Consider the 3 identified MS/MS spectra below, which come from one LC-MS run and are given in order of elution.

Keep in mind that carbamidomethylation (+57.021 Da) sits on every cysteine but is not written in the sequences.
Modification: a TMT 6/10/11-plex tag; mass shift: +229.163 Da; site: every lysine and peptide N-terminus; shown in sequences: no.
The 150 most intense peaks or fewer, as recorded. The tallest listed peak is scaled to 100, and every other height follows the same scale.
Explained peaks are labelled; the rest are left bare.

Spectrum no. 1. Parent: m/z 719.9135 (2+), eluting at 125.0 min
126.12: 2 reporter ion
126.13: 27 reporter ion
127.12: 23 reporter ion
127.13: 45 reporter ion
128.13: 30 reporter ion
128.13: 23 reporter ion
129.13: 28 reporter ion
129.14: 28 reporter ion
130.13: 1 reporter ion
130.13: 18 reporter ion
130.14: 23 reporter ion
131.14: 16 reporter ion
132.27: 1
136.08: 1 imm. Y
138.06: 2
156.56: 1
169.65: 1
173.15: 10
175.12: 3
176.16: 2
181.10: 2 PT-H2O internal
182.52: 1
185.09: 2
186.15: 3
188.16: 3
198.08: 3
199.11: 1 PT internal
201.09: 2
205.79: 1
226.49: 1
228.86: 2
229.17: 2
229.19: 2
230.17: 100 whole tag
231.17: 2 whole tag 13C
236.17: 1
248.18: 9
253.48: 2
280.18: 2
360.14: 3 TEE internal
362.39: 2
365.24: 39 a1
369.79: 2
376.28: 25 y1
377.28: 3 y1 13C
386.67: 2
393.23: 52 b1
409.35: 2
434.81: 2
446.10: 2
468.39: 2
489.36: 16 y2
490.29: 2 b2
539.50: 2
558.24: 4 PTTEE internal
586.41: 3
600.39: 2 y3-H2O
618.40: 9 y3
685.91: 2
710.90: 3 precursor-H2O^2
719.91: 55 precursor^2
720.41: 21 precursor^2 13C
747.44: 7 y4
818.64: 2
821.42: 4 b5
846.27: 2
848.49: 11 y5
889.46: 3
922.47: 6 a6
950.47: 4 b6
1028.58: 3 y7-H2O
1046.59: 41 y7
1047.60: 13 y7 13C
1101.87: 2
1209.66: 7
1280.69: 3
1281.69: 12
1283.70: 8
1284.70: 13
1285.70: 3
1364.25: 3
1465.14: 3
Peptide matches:
* YPTTEELK: 0.99

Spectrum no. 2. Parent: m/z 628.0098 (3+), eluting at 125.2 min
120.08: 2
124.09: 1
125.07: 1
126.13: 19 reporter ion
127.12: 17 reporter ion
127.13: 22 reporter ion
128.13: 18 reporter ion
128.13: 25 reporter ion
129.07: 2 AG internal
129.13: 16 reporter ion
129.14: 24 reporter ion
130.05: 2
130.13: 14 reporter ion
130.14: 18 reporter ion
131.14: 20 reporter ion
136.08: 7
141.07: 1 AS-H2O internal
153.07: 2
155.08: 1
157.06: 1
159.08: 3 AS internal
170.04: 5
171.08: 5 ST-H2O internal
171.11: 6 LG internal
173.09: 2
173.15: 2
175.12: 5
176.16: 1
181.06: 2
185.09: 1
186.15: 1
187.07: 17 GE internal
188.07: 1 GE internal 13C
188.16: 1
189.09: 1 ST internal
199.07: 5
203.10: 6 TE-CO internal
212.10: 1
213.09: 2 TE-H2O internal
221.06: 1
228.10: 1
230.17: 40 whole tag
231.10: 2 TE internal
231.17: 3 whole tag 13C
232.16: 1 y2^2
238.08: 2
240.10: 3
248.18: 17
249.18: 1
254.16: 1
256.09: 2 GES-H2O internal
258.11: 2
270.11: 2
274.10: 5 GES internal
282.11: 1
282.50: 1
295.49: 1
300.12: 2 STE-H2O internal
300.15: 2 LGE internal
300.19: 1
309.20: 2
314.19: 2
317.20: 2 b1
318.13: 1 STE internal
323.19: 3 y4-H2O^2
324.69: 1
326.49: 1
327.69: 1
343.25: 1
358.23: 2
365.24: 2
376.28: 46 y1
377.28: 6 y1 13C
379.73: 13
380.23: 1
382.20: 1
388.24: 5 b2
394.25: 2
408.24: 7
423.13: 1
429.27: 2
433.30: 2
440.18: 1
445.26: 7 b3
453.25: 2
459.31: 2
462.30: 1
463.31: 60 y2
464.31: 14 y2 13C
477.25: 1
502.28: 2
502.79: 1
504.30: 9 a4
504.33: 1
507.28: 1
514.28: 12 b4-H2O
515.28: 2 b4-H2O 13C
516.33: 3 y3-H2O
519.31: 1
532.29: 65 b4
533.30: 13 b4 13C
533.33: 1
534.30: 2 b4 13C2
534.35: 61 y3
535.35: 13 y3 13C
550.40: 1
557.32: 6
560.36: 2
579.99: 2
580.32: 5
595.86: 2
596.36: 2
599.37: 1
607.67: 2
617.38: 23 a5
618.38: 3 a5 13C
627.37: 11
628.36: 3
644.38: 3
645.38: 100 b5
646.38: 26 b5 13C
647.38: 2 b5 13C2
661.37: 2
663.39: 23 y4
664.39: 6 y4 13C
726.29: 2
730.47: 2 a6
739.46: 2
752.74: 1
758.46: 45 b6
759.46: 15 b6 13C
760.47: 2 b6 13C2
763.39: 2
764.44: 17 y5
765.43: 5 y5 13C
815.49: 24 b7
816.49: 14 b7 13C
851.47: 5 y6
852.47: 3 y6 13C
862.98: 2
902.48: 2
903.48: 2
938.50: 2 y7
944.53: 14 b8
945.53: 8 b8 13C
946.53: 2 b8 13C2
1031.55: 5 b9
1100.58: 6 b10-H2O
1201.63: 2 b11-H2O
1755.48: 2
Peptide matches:
* SAGSILGESSTEASK: 0.99

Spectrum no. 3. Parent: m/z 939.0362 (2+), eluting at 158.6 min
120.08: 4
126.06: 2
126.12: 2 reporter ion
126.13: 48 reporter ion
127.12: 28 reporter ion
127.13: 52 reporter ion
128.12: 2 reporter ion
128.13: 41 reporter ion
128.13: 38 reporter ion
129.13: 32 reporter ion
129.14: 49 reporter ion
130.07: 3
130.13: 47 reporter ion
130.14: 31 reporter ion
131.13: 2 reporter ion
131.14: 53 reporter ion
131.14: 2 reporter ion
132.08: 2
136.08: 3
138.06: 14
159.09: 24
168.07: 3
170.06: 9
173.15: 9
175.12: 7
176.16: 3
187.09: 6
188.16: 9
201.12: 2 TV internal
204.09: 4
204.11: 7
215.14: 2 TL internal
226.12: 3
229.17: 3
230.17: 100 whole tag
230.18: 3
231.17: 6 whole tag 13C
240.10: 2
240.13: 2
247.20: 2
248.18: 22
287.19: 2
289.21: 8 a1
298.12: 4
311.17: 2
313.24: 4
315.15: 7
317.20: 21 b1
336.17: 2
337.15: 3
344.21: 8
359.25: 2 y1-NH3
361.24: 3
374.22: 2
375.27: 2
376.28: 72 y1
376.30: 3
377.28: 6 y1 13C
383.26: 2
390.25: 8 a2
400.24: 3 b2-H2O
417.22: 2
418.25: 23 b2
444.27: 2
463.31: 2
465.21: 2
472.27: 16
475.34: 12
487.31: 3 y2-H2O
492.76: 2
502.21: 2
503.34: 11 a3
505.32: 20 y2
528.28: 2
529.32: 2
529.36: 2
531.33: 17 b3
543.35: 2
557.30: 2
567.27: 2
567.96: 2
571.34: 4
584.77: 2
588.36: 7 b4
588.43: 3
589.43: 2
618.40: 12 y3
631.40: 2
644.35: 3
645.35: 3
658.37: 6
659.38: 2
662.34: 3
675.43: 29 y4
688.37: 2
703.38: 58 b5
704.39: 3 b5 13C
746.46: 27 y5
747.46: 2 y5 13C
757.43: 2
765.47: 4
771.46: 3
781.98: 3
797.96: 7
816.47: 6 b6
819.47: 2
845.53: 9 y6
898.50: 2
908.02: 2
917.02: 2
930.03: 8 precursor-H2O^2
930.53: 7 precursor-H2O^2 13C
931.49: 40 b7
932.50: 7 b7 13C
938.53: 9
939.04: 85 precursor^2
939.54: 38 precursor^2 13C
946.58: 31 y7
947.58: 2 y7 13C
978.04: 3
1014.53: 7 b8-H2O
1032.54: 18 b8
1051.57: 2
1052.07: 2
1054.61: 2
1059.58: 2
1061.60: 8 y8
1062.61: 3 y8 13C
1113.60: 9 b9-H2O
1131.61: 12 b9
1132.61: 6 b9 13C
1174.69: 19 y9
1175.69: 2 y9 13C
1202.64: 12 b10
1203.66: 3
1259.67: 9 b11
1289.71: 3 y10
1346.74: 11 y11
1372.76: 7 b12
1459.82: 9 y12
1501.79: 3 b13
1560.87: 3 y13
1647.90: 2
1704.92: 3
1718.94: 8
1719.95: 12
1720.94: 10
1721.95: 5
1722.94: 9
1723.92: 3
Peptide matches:
* STLGDLDTVAGLEK: 0.99

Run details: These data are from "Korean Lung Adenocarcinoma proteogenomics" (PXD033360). Sample organism: Homo sapiens. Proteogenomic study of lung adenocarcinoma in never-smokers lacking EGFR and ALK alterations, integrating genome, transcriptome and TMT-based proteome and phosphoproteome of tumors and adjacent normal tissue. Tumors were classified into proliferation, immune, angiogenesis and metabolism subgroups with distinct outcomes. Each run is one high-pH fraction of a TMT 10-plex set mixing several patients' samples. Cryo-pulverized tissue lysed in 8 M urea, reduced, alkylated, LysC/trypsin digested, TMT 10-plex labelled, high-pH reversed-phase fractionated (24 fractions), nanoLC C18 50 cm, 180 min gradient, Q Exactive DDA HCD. Digestion protease: trypsin. Run on Q Exactive, fragmented with HCD.